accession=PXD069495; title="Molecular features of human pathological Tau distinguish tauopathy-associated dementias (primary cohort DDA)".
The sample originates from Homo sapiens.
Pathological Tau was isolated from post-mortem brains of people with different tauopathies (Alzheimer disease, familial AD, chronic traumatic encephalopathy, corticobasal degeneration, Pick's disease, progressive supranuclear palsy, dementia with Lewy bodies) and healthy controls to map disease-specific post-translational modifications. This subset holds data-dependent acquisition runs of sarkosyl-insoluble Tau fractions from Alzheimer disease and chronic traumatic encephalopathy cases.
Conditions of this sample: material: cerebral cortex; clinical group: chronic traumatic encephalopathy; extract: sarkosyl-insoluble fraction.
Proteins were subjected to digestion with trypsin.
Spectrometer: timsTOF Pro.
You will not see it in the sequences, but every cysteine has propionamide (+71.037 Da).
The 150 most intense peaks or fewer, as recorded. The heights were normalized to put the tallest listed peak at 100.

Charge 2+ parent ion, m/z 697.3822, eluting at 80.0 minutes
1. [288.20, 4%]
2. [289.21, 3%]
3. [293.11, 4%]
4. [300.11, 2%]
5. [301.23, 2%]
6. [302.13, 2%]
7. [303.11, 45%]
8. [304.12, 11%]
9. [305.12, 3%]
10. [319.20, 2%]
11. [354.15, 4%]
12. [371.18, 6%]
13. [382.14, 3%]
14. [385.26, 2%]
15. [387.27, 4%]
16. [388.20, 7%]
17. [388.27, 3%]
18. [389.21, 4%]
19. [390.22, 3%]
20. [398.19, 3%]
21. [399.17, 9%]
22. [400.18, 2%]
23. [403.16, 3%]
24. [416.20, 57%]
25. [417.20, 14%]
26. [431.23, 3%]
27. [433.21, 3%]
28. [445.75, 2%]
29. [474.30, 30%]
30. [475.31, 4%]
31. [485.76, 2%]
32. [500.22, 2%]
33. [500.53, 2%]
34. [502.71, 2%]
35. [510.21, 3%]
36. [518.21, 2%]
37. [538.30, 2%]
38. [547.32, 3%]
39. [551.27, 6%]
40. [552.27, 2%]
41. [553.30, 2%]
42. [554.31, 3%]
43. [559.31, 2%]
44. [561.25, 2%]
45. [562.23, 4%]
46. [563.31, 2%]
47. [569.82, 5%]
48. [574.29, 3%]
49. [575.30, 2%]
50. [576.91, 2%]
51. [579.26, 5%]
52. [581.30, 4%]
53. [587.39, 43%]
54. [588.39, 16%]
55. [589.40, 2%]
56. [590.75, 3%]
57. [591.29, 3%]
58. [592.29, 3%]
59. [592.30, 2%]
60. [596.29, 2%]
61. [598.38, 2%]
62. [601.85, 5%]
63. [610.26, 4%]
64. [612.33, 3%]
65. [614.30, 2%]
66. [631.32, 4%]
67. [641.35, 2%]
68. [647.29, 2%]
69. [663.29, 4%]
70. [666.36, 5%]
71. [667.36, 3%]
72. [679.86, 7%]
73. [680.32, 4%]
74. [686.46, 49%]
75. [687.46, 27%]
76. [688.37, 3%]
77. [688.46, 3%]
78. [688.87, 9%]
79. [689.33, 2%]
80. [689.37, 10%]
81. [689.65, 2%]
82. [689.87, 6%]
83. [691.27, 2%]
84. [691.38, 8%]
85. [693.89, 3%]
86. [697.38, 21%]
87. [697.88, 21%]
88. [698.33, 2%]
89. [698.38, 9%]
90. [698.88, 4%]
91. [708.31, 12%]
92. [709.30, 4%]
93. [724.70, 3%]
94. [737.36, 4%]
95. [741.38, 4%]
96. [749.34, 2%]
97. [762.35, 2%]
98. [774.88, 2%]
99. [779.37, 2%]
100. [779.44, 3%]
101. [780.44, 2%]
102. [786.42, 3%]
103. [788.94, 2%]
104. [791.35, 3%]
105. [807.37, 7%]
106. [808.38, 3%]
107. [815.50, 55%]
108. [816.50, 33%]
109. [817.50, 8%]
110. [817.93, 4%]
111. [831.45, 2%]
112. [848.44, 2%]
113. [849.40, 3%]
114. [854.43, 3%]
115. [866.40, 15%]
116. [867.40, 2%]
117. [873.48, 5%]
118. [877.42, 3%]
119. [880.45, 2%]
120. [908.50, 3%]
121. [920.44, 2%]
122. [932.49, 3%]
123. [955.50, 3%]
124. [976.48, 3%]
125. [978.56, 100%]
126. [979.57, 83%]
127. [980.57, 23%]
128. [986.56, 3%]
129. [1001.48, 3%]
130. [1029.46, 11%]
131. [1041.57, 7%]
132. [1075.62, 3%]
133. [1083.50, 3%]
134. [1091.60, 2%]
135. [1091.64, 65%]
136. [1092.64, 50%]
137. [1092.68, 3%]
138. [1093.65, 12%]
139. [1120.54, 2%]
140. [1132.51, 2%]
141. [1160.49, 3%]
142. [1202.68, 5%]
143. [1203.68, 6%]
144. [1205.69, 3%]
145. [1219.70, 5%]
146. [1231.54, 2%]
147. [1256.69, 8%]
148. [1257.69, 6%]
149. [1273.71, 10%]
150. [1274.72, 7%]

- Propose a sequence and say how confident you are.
  CQIYEVLSVIR
Confidence: 0.99
Also possible: n/a

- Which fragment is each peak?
  m/z 288.20: y2+ +IR
m/z 387.27: y3+ +V
m/z 474.30: y4+ +S
m/z 587.39: y5+ +L
m/z 686.46: y6+ +V
m/z 815.50: y7+ +E
m/z 978.56: y8+ +Y
m/z 1091.64: y9+ +I
m/z 1219.70: y10+ +Q
m/z 303.11: b2+ +CQ
m/z 416.20: b3+ +I
m/z 579.26: b4+ +Y
m/z 708.31: b5+ +E
m/z 807.37: b6+ +V
m/z 920.44: b7+ +L
m/z 1202.68: y10-NH3+
m/z 601.85: y10-NH3++
m/z 398.19: b3-H2O+
m/z 399.17: b3-NH3+
m/z 561.25: b4-H2O+
m/z 562.23: b4-NH3+
m/z 691.27: b5-NH3+
m/z 388.20: a3+
m/z 551.27: a4+
m/z 688.37: prec-H2O++
m/z 688.87: prec-NH3++
m/z 697.38: prec++
m/z 293.11: int. YE
m/z 304.12: b2+ isotope
m/z 305.12: b2+ 2nd isotope
m/z 389.21: a3+ isotope
m/z 400.18: b3-NH3+ isotope
m/z 417.20: b3+ isotope
m/z 475.31: y4+ isotope
m/z 552.27: a4+ isotope
m/z 588.39: y5+ isotope
m/z 589.40: y5+ 2nd isotope
m/z 687.46: y6+ isotope
m/z 688.46: y6+ 2nd isotope
m/z 689.37: prec-NH3++ isotope
m/z 689.87: prec-NH3++ 2nd isotope
m/z 697.88: prec++ isotope
m/z 698.38: prec++ 2nd isotope
m/z 698.88: prec++ 3rd isotope
m/z 808.38: b6+ isotope
m/z 816.50: y7+ isotope
m/z 817.50: y7+ 2nd isotope
m/z 979.57: y8+ isotope
m/z 980.57: y8+ 2nd isotope
m/z 1092.64: y9+ isotope
m/z 1093.65: y9+ 2nd isotope
m/z 1203.68: y10-NH3+ isotope

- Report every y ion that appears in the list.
  y2, y3, y4, y5, y6, y7, y8, y9 and y10.

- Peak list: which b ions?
  b2, b3, b4, b5, b6 and b7.

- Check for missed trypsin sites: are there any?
  None.

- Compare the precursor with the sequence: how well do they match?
  The expected m/z is 697.3790, making the error +4.5 ppm.